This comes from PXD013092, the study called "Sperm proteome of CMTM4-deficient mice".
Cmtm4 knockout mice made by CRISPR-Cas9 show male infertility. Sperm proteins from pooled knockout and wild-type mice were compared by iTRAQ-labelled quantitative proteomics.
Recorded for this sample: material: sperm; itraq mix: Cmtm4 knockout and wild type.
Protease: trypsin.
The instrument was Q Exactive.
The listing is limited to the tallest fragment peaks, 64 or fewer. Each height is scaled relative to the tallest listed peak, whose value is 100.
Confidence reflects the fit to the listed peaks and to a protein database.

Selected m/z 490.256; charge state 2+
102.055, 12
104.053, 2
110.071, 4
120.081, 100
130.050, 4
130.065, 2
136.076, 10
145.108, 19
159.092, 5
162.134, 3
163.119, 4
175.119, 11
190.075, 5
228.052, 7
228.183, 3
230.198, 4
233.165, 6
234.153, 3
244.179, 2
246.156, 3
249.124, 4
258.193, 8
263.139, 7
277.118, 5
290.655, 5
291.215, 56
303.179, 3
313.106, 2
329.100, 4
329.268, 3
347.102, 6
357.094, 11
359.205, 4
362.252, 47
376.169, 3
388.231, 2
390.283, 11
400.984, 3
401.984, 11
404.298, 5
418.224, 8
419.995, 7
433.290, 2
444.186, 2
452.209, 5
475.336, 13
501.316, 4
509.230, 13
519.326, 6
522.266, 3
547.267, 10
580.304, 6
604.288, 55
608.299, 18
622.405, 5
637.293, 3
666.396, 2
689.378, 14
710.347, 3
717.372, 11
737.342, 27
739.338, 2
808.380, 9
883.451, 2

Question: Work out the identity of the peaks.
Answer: y2 +FP at 263.139, b1 +(itraq4)-I at 258.193, b2 +C(cam) at 418.224, b3 +E at 547.267, b4 +G at 604.288, b5 +L at 717.372, a1 at 230.198, a5 at 689.378, internal C(cam)EG at 347.102, imm E at 102.055, imm F at 120.081, whole tag at 145.108

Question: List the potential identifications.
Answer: (itraq4)-IC(cam)EGLFP
P(correct): 95%

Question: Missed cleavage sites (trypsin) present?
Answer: There are none.

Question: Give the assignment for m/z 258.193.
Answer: That's b1 at m/z 258.193, in other words the first residue (I), charge 1+.

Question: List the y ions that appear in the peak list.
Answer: y2.